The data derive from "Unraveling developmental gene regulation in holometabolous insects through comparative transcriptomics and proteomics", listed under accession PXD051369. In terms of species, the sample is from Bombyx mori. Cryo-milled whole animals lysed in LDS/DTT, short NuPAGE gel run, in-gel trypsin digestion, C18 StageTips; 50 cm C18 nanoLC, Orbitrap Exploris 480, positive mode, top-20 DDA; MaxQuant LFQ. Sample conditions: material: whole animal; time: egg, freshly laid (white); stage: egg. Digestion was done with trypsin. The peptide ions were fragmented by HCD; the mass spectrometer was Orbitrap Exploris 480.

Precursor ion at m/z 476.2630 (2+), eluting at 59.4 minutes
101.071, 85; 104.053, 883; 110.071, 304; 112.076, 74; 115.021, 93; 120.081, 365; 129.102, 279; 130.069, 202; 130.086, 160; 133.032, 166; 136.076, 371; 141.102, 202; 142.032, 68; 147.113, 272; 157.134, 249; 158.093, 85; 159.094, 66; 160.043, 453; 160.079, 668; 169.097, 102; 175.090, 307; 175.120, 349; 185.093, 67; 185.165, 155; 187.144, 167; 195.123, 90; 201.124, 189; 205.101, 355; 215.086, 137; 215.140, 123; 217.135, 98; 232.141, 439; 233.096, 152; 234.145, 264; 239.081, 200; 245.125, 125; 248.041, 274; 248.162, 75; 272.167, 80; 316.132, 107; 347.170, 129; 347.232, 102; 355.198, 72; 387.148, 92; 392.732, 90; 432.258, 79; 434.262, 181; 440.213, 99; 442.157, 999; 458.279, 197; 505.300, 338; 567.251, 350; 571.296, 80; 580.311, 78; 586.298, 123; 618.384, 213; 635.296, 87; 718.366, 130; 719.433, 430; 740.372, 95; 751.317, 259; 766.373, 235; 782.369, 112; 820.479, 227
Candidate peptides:
#1 MTTLASLSK (99%)
Modified residues: none; Molecular formula: C40H74N10O14S; Theoretical neutral mass: 950.5107 Da; Precursor error: +0.8 ppm; Bonds covered: 8 of 8; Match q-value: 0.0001; Organism: Bombyx mori; Order not fixed by the main ion series: none
Assigned peaks: 104.053 (M immonium), 129.102 (y1-H2O), 130.086 (y1-NH3), 147.113 (y1), 205.101 (a2), 215.086 (b2-H2O), 233.096 (b2), 234.145 (y2), 316.132 (b3-H2O), 347.232 (y3), 434.262 (y4), 505.300 (y5), 618.384 (y6), 719.433 (y7), 820.479 (y8)